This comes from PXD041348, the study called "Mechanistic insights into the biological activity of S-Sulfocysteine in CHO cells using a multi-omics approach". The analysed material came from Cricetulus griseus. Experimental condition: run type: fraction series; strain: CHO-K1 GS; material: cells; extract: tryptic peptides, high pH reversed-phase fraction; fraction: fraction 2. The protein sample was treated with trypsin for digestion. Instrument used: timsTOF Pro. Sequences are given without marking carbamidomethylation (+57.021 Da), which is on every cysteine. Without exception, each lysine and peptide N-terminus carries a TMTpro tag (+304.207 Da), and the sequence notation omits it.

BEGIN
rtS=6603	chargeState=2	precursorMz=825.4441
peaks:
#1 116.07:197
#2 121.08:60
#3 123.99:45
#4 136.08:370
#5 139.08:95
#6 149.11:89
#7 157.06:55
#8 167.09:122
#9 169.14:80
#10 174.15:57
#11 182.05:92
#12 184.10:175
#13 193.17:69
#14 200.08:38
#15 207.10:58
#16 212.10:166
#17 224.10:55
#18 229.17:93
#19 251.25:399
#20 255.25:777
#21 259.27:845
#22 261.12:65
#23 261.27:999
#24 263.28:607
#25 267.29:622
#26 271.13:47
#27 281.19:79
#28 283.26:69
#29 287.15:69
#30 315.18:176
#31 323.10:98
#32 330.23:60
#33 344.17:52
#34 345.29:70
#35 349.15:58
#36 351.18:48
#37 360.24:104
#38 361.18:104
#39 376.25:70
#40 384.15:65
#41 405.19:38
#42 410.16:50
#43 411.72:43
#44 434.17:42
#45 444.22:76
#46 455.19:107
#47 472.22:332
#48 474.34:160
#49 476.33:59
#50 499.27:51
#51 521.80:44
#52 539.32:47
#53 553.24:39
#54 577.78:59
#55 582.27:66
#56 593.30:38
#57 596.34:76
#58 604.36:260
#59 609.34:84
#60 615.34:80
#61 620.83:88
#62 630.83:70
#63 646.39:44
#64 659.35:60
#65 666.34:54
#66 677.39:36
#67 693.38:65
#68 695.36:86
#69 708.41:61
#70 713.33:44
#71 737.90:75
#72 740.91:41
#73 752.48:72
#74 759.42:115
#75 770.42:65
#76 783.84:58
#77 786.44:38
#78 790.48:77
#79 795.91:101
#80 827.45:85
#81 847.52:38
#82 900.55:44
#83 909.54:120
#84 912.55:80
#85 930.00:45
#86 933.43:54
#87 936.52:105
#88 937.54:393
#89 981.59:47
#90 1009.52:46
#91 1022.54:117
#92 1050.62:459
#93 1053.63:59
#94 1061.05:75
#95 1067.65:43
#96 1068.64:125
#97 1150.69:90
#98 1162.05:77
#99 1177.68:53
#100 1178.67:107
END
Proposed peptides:
#1 AVEYGLIQPNQN (95%)
PTMs: only the fixed ones; Formula: C67[13C]7H117N17[15N]2O23; Share of listed intensity explained: 18%; Bond coverage: 6 of 11; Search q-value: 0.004; Precursor neutral mass: 1648.874 Da
Fragment annotation: y2 261.12; y4 472.22; b1 376.25; b3 604.36; b6 937.54; b7 1050.62; b8 1178.67; y4-NH3 455.19; a6 909.54; imm(Y) 136.08